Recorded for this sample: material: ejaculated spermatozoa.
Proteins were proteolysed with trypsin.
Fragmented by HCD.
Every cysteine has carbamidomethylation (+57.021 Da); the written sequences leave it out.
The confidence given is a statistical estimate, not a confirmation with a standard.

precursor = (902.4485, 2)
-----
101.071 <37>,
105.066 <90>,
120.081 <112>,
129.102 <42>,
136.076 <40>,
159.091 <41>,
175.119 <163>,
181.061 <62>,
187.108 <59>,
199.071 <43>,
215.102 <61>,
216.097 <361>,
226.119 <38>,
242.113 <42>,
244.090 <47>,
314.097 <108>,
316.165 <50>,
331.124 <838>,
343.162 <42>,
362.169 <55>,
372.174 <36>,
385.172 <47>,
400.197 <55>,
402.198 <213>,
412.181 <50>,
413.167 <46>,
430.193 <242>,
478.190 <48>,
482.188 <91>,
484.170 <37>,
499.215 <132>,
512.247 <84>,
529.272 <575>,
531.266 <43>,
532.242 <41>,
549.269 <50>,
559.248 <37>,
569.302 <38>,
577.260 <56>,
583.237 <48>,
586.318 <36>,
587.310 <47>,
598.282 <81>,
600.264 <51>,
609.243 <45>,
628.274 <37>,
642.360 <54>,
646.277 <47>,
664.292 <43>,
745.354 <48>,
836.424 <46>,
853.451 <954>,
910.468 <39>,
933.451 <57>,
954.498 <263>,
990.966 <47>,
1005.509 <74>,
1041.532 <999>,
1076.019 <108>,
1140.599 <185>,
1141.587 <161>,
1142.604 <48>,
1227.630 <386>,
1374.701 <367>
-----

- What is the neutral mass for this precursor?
  Neutral mass: 1802.882 Da; formula: (m/z − 1.00728) × 2.

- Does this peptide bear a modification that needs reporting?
  No, nothing to report.

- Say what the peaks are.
  175.119 [y1 +R], 529.272 [y4 +PQE], 642.360 [y5 +L], 853.451 [y7 +PN], 954.498 [y8 +T], 1041.532 [y9 +S], 1140.599 [y10 +V], 1227.630 [y11 +S], 1374.701 [y12 +F], 216.097 [b2 +SQ], 331.124 [b3 +D], 430.193 [b4 +V], 577.260 [b5 +F], 664.292 [b6 +S], 512.247 [y4-NH3], 836.424 [y7-NH3], 199.071 [b2-NH3], 314.097 [b3-NH3], 412.181 [b4-H2O], 413.167 [b4-NH3], 559.248 [b5-H2O], 646.277 [b6-H2O], 745.354 [b7-H2O], 402.198 [a4], 549.269 [a5], 187.108 [int(SV)], 215.102 [int(DV)], 226.119 [int(PQ)], 244.090 [int(QD)], 343.162 [int(QDV)], 362.169 [int(DVF)], 101.071 [Imm-Q], 120.081 [Imm-F]

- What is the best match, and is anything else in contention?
  SQDVFSVSTPNLPQER
Estimated confidence: 0.99